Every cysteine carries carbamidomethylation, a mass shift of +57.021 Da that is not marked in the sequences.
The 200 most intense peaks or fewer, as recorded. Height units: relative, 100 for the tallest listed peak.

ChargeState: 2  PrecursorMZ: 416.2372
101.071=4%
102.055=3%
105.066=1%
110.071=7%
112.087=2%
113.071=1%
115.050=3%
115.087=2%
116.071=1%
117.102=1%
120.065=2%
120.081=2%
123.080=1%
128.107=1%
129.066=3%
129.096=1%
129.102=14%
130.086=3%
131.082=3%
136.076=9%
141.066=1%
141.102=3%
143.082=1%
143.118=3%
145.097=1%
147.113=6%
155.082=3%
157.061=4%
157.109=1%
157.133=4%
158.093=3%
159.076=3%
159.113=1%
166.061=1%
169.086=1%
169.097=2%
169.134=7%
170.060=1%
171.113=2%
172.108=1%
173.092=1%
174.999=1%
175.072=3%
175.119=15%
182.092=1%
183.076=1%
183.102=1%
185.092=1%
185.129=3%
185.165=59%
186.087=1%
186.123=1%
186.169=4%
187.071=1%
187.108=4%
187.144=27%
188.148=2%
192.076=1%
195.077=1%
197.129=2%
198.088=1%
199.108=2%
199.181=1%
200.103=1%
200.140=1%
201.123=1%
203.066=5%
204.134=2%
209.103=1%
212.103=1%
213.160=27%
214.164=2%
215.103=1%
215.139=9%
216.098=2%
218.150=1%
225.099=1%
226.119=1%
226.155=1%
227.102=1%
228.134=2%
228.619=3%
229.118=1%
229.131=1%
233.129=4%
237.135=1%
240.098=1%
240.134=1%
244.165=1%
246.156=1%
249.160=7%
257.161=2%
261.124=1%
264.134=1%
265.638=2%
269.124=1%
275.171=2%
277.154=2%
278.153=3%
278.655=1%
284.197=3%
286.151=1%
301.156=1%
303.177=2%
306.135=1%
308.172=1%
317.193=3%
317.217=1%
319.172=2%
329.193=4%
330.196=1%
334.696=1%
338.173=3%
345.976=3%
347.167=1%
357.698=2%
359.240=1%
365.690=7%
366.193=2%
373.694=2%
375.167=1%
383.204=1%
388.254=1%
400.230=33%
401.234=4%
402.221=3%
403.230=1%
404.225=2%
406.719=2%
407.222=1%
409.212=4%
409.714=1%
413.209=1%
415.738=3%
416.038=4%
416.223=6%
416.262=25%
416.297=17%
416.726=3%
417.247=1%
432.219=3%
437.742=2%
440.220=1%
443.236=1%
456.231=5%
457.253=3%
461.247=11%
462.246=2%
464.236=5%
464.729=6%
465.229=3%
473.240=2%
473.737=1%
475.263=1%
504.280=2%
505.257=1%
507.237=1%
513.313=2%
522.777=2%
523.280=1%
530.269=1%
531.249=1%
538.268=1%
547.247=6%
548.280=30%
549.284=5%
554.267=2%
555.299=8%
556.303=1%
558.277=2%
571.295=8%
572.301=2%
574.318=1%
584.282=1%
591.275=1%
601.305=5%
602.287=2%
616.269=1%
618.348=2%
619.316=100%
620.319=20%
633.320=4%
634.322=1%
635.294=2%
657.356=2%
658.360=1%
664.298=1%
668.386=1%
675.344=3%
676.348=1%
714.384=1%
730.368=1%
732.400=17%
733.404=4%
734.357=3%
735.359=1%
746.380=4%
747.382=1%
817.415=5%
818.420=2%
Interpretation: VLASGTGAR (99%)
Molecular formula: C34H62N12O12 | Theoretical neutral mass: 830.4610 Da | Precursor error: -1.4 ppm | Share of listed intensity explained: 44% | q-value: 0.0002 | Stretches of unproven order: none
Peak assignments: 619.316 y_7, 185.165 a_2, 548.280 y_6, 213.160 b_2, 620.319 y_7 iso1, 732.400 y_8, 175.119 y_1, 461.247 y_5, 601.305 y_7-H2O, 549.284 y_6 iso1, 733.404 y_8 iso1, 101.071 internal GA-CO, 157.133 internal LA-CO, 186.169 a_2 iso1, 185.129 internal LA, 159.076 internal AS, 129.066 internal GA, 131.082 internal AS-CO, 158.093 y_1-NH3, 284.197 b_3, 404.225 y_4, 214.164 b_2 iso1, 602.287 y_7-NH3, 265.638 y_6-H2O(2+), 357.698 y_8-H2O(2+), 462.246 y_5 iso1, 216.098 internal ASG, 112.087 imm R-NH3, 303.177 y_3, 657.356 b_8, 714.384 y_8-H2O, 141.066 internal AS-H2O, 301.156 y_7-H2O(2+), 286.151 y_3-NH3, 658.360 b_8 iso1, 530.269 y_6-H2O, 443.236 y_5-H2O, 246.156 y_2, 531.249 y_6-NH3, 198.088 internal ASG-H2O, 157.109 y_1-H2O, 229.131 y_2-NH3
Further peaks fit a co-eluting peptide: SDVQAAKDDAAR (3+), giving 203.066 b_2, 317.193 y_3, 432.219 y_4, 547.247 y_5, 675.344 y_6, 746.380 y_7, 817.415 y_8

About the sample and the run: For digestion, trypsin was used. The instrument was Orbitrap Exploris 480, and the fragmentation method was HCD.